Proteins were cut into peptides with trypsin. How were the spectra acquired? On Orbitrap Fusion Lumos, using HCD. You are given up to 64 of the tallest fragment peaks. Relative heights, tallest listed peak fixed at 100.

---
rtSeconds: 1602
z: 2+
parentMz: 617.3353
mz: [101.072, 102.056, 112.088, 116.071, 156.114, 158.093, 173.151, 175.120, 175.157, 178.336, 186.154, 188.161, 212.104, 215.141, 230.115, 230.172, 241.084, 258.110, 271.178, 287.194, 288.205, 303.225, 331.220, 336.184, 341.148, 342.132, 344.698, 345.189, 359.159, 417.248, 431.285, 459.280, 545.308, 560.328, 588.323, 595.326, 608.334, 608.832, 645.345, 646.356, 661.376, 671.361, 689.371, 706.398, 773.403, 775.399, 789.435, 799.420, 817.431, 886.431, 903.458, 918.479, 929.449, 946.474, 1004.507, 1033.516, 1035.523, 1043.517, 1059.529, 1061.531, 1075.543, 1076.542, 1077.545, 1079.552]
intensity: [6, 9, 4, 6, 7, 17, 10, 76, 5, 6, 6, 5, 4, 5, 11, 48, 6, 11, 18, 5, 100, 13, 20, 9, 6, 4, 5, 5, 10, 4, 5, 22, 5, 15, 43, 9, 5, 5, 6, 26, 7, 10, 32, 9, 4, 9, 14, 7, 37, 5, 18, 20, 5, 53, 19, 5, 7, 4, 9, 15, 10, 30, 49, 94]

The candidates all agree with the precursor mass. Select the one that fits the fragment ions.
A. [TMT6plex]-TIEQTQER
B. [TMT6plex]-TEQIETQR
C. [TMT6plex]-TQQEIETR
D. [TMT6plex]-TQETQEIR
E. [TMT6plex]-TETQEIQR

D, namely [TMT6plex]-TQETQEIR.

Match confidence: 99%
Assigned peaks:
101.072	Q immonium
102.056	E immonium
112.088	R-NH3 immonium
158.093	y1-NH3
175.120	y1
212.104	internal TQ-H2O
230.115	internal TQ
230.172	tag ion
258.110	internal QE
271.178	y2-NH3
288.205	y2
303.225	a1
331.220	b1
341.148	internal QET-H2O
359.159	internal QET
417.248	y3
431.285	a2
459.280	b2
545.308	y4
560.328	a3
588.323	b3
608.334	precursor-H2O^2
608.832	precursor-NH3^2
646.356	y5
661.376	a4
671.361	b4-H2O
689.371	b4
775.399	y6
789.435	a5
799.420	b5-H2O
817.431	b5
886.431	y7-NH3
903.458	y7
918.479	a6
929.449	b6-NH3
946.474	b6